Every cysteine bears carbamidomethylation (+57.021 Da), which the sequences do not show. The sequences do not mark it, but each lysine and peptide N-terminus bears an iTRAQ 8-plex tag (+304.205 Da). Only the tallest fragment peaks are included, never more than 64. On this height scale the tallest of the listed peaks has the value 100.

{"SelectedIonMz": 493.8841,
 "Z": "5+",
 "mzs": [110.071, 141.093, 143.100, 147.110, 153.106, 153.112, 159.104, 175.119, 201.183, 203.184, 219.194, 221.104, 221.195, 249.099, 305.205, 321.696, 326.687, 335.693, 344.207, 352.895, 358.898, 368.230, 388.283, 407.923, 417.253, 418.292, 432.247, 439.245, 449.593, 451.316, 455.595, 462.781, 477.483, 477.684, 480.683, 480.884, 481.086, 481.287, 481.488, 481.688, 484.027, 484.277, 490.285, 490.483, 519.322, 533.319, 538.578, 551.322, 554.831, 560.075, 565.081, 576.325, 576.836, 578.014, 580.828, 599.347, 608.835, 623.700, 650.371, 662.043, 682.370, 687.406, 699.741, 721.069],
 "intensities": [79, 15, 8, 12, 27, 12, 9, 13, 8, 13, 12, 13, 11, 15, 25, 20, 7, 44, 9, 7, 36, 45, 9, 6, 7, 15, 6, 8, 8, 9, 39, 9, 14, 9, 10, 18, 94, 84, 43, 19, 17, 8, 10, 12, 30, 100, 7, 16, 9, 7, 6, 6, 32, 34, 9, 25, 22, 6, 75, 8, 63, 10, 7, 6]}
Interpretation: IDHKFDLM(ox)YAKR (prob. 98%)
Mass error: -7.6 ppm
Share of listed intensity explained: 64%
Matched peaks:
y1 175.119
y6++ 551.322
y7++ 608.835
y8++ 682.370
y9+++ 599.347
b1 418.292
b2 533.319
b3++ 335.693
b4+++ 368.230
b5+++ 417.253
b6+++ 455.595
y6-CH4SO++ 519.322
y7-CH4SO++ 576.836
y8-CH4SO++ 650.371
b3-H2O++ 326.687
precursor-CH4SO^5 481.086
precursor-H2O^5 490.285
precursor-NH3^5 490.483
imm. H 110.071
precursor-CH4SO^5 13C 481.287
precursor-CH4SO^5 13C2 481.488
precursor-CH4SO^5 13C3 481.688

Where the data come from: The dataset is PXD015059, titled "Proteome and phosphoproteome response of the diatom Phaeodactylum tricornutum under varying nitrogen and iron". Taxon: Phaeodactylum tricornutum. Sample conditions: material: cells; fraction: fraction 3. The mass spectrometer was LTQ Orbitrap Velos.